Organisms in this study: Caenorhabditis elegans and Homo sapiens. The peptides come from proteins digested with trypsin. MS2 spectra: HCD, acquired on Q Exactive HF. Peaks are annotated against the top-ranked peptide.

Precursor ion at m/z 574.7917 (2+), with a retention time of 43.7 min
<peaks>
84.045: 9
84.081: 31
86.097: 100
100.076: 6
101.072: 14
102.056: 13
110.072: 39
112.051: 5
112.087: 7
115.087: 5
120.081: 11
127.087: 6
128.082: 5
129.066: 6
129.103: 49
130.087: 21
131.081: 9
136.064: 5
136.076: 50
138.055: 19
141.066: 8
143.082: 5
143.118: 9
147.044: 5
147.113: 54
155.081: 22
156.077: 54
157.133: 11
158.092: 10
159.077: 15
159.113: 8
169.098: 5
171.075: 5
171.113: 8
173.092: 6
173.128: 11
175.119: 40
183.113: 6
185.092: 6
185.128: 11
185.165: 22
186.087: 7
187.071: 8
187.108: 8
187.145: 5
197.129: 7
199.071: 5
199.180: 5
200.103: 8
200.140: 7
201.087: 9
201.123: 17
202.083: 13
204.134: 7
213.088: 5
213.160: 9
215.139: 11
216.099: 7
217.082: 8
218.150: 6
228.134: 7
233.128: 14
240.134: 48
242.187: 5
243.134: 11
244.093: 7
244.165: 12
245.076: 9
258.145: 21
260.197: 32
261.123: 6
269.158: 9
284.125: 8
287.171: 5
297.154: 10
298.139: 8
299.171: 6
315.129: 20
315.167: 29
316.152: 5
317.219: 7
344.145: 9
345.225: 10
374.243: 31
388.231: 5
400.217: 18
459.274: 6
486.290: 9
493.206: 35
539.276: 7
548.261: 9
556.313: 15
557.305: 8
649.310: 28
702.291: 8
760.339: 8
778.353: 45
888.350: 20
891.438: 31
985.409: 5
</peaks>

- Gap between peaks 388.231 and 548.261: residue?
  A residue mass of 160.031, that of cysteine (C) with carbamidomethylation, matches the observed gap of 160.030.

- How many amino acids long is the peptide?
  Residue count: 11.

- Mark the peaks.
  84.045 = imm(E-H2O), 86.097 = imm(L/I), 102.056 = imm(E), 112.087 = imm(R-NH3), 131.081 = a2, 141.066 = b2-H2O, 158.092 = y1-NH3, 159.077 = b2, 175.119 = y1, 240.134 = b3-H2O, 258.145 = b3, 316.152 = y6-H2O++, 388.231 = y4, 539.276 = y10++, 548.261 = y5, 649.310 = y6, 760.339 = y7-H2O, 778.353 = y7, 891.438 = y8

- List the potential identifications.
  #1 ASVIETC[+57.0215]AAAR (confident)

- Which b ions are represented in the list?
  b2 and b3.

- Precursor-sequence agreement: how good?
  Expected m/z 574.7901; deviation +2.9 ppm.

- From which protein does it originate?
  IBR domain-containing protein (CELE_F14F9.4, Q9GUC8, Caenorhabditis elegans), residues 796 to 806.

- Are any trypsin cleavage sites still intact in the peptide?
  Count: 0.